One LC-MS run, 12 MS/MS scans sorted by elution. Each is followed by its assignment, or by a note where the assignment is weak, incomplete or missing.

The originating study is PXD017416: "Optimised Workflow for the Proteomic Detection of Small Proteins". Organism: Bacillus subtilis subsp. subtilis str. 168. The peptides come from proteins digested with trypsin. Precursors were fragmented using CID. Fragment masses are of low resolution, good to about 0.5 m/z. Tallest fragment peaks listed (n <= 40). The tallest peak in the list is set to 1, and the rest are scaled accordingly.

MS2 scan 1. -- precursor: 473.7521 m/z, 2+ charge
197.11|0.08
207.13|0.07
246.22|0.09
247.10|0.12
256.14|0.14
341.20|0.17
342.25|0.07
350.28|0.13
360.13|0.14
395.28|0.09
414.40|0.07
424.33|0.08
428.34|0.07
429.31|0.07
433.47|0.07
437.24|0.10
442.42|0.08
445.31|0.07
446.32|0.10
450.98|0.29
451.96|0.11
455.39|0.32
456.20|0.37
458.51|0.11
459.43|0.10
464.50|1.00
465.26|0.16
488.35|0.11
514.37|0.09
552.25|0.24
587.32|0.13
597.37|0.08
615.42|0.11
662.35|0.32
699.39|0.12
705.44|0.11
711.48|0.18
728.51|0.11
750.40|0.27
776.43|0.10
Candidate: (+26)-VAYVEPSR [0.30]
Annotation:
197.11 → b_2
341.20 → y_3-H2O
360.13 → b_3
464.50 → precursor-H2O++
488.35 → y_4
587.32 → y_5
750.40 → y_6

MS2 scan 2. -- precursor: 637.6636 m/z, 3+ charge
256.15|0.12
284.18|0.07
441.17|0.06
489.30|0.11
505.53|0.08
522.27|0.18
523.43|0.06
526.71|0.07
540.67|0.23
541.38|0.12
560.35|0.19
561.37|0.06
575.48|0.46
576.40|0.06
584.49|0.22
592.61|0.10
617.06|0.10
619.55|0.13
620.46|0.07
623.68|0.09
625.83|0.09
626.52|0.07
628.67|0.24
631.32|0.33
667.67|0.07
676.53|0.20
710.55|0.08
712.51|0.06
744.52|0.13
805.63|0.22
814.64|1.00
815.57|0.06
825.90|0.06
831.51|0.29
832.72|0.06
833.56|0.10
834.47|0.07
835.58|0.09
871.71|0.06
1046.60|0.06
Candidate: (cam)-LISC(cam)HLGNGASIAAVEGGK [0.35]
Annotation:
256.15 → a_2
284.18 → b_2
489.30 → y_5
505.53 → b_9++
540.67 → b_10++
560.35 → y_6
561.37 → y_6 isotope
575.48 → b_11-H2O++
584.49 → b_11++
631.32 → y_7
676.53 → b_13++
744.52 → y_8
805.63 → y_17-H2O++
814.64 → y_17++
825.90 → b_16++
831.51 → y_9

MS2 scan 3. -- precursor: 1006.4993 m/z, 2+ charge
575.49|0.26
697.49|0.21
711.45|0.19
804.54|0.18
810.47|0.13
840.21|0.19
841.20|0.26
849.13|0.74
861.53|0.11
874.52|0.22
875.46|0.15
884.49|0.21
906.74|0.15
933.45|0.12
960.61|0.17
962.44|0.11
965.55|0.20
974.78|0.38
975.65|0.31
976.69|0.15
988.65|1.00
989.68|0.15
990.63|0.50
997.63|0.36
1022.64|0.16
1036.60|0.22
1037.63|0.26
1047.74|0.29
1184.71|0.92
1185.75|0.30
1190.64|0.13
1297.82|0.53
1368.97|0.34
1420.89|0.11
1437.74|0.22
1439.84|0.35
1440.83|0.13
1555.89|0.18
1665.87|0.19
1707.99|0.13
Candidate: EADGSIAALH(cam)SVNDLDVTK [0.60]; EADGSIAALHSVND(cam)LDVTK [0.10]
Localization is not certain.
Annotation (top candidate):
575.49 → y_5
697.49 → b_8-H2O
804.54 → y_7
810.47 → b_9-H2O
840.21 → y_16-H2O++
849.13 → y_16++
906.74 → y_17++
990.63 → y_9
997.63 → precursor-H2O++
1022.64 → b_10
1184.71 → y_10
1185.75 → y_10 isotope
1190.64 → b_12-H2O
1297.82 → y_11
1368.97 → y_12
1437.74 → b_14
1439.84 → y_13
1440.83 → y_13 isotope
1665.87 → b_16

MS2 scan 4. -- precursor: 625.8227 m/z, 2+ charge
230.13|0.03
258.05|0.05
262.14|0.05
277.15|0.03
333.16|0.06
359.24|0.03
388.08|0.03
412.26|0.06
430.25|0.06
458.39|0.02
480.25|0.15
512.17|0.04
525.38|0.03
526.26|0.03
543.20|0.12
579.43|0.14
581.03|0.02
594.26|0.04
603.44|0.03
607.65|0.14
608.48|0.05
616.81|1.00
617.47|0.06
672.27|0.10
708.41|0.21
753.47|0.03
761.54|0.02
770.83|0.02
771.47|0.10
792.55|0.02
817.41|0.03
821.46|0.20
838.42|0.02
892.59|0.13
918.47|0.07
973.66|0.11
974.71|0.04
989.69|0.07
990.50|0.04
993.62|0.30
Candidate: (cam)-AETALEVFASR [0.60]; AE(cam)TALEVFASR [0.10]
Localization is not certain.
Annotation (top candidate):
230.13 → a_2
258.05 → b_2
262.14 → y_2
333.16 → y_3
359.24 → b_3
412.26 → b_4-H2O
430.25 → b_4
480.25 → y_4
525.38 → b_5-H2O
543.20 → b_5
579.43 → y_5
616.81 → precursor-H2O++
672.27 → b_6
708.41 → y_6
753.47 → b_7-H2O
771.47 → b_7
821.46 → y_7
892.59 → y_8
918.47 → b_8
989.69 → b_9
990.50 → b_9 isotope
993.62 → y_9

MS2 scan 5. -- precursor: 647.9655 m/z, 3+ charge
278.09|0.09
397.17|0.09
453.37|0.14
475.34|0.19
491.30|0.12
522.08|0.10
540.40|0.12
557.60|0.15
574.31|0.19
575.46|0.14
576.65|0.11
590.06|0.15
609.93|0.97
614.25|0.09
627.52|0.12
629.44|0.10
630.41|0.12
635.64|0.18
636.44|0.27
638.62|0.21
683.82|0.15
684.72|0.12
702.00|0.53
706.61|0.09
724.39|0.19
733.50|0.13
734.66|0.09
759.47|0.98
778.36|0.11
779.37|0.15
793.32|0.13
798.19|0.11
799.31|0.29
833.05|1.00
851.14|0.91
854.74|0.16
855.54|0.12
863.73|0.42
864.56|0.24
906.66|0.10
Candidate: GGYFDLAPTDLGEN(deam)C(cam)RR [0.85]
Annotation:
278.09 → b_3
491.30 → y_3
540.40 → b_5
609.93 → y_10++
702.00 → y_12++
724.39 → b_7
759.47 → y_13++
833.05 → y_14++

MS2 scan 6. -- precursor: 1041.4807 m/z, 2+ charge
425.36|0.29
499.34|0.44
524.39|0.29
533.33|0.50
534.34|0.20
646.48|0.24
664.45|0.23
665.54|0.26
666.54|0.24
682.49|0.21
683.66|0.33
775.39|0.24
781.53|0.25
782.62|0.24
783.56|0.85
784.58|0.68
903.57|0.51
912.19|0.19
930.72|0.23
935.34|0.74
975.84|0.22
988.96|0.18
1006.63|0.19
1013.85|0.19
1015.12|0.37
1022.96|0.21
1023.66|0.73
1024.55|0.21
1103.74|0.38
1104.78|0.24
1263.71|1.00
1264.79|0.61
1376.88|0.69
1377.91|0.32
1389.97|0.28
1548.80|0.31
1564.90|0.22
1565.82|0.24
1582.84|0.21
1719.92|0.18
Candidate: GEESNGMIC(cam)SLQELGIESK as its M+1 isotope [0.90]
Annotation:
499.34 → b_5-H2O
533.33 → y_5
534.34 → y_5 isotope
646.48 → y_6
775.39 → y_7
903.57 → y_8
1103.74 → y_10
1104.78 → y_10 isotope
1263.71 → y_11
1264.79 → y_11 isotope
1376.88 → y_12
1377.91 → y_12 isotope
1548.80 → b_14
1564.90 → y_14
1565.82 → y_14 isotope

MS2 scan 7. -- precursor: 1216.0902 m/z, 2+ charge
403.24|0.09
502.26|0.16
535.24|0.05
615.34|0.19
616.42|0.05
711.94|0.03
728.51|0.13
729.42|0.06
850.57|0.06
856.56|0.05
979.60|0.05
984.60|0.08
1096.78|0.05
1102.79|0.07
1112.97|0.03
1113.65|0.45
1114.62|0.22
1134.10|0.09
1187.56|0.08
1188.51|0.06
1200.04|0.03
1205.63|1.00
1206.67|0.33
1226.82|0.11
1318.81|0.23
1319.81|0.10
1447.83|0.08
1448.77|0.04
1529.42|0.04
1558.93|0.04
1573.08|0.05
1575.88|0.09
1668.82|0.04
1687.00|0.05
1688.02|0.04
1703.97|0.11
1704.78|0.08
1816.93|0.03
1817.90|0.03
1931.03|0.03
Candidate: (cam)-VDMVLIQQEIPEETVDEVC(cam)K [0.75]
Annotation:
403.24 → b_3
502.26 → b_4
535.24 → y_4
615.34 → b_5
616.42 → b_5 isotope
728.51 → b_6
729.42 → b_6 isotope
850.57 → y_7
856.56 → b_7
979.60 → y_8
984.60 → b_8
1096.78 → b_9-NH3
1113.65 → b_9
1114.62 → b_9 isotope
1187.56 → y_10-H2O
1205.63 → y_10
1206.67 → y_10 isotope
1226.82 → b_10
1318.81 → y_11
1319.81 → y_11 isotope
1447.83 → y_12
1448.77 → y_12 isotope
1558.93 → y_13-NH3
1575.88 → y_13
1687.00 → y_14-NH3
1688.02 → y_14-NH3 isotope
1703.97 → y_14
1704.78 → y_14 isotope
1816.93 → y_15
1817.90 → y_15 isotope

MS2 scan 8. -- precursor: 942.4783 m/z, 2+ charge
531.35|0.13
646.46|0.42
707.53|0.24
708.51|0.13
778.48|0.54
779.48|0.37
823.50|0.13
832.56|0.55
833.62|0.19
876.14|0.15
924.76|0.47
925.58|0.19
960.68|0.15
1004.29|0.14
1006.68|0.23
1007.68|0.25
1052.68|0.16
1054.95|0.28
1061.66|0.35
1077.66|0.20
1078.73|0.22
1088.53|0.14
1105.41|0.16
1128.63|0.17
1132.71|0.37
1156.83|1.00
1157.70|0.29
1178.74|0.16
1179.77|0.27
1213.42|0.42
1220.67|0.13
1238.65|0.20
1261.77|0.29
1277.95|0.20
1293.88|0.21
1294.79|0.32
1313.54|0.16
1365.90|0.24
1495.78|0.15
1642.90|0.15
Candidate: LQFSFEATQWN(deam)GLTIK [0.98]
Annotation:
531.35 → y_5 or y_9++
646.46 → y_6
823.50 → b_7
832.56 → y_7
833.62 → y_7 isotope
960.68 → y_8
1052.68 → b_9
1061.66 → y_9
1132.71 → y_10
1220.67 → b_10-H2O
1238.65 → b_10
1261.77 → y_11
1495.78 → y_13
1642.90 → y_14

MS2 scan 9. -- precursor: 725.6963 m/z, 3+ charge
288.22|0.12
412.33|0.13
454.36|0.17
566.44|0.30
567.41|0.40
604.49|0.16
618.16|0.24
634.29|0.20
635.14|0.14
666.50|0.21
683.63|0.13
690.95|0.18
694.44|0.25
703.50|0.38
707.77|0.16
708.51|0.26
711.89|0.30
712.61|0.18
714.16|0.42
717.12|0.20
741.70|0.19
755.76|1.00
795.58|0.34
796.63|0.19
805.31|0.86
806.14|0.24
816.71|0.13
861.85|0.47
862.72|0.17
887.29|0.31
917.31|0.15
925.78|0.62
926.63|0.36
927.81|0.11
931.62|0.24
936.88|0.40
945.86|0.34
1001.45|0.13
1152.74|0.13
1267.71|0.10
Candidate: (cam)-DLFQHPTIEELTQYVER [0.60]
Annotation:
566.44 → y_4
634.29 → b_10++
690.95 → y_11++ or b_11++
694.44 → y_5
741.70 → b_12++
795.58 → y_6
796.63 → y_6 isotope
805.31 → b_13++
887.29 → b_14++
936.88 → b_15++
945.86 → y_15++
1001.45 → b_16++
1267.71 → b_10

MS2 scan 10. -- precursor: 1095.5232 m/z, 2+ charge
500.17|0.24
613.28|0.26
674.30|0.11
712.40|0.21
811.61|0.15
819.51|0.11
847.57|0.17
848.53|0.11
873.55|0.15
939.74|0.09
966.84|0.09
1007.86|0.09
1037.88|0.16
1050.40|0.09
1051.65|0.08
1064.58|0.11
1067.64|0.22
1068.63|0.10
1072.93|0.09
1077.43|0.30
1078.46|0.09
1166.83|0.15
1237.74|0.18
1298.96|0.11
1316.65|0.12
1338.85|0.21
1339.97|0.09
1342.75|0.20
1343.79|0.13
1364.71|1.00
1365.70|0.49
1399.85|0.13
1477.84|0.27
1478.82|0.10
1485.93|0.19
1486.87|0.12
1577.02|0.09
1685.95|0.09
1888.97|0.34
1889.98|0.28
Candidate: DAAFADIFTAVQQHAVEAER as its M+1 isotope [0.45]; DAAFADIFTAVQ(deam)QHAVEAER [0.05]
Annotation (top candidate):
811.61 → y_7
939.74 → y_8
966.84 → y_17++
1037.88 → y_19++
1067.64 → y_9
1068.63 → y_9 isotope
1166.83 → y_10
1237.74 → y_11
1338.85 → y_12
1339.97 → y_12 isotope
1485.93 → y_13
1486.87 → y_13 isotope
1685.95 → b_16

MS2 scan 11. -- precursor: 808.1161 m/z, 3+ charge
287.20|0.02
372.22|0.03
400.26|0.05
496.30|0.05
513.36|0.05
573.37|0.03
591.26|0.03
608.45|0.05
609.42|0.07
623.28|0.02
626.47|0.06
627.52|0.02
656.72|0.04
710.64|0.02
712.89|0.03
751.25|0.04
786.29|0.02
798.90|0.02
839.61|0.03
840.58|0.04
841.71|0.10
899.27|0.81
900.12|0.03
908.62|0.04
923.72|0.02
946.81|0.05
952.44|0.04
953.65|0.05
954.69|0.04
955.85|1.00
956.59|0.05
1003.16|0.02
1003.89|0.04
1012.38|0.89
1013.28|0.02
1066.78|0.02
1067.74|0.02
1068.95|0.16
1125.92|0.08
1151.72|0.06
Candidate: TANILLN(deam)GSLIGFIGQVHPSLEK [0.90]
Annotation:
287.20 → b_3
400.26 → b_4
496.30 → b_5-NH3
513.36 → b_5
573.37 → y_5
608.45 → b_6-H2O
609.42 → b_6-NH3
626.47 → b_6
627.52 → b_6 isotope
841.71 → y_16++
899.27 → y_17++
955.85 → y_18++
1012.38 → y_19++
1068.95 → y_20++
1125.92 → y_21++

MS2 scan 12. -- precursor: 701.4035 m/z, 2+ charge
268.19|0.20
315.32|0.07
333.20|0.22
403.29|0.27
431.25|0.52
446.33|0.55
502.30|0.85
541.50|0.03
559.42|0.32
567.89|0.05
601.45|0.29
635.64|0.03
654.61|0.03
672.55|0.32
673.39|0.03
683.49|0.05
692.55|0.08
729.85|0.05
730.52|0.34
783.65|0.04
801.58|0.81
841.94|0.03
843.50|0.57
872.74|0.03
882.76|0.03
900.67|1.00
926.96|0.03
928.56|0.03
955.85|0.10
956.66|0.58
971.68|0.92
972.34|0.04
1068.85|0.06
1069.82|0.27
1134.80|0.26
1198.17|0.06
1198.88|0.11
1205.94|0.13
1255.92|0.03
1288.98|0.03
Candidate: (+26)-LGAYAVELLLEGK [0.90]
Annotation:
268.19 → b_3
315.32 → y_3-H2O
333.20 → y_3
403.29 → a_4
431.25 → b_4
446.33 → y_4
502.30 → b_5
541.50 → y_5-H2O
559.42 → y_5
567.89 → y_10++
601.45 → b_6
654.61 → y_6-H2O
672.55 → y_6
673.39 → y_6 isotope
692.55 → precursor-H2O++
730.52 → b_7
783.65 → y_7-H2O
801.58 → y_7
843.50 → b_8
882.76 → y_8-H2O
900.67 → y_8
928.56 → a_9
956.66 → b_9
971.68 → y_9
1069.82 → b_10
1134.80 → y_10
1198.88 → b_11
1205.94 → y_11
1255.92 → b_12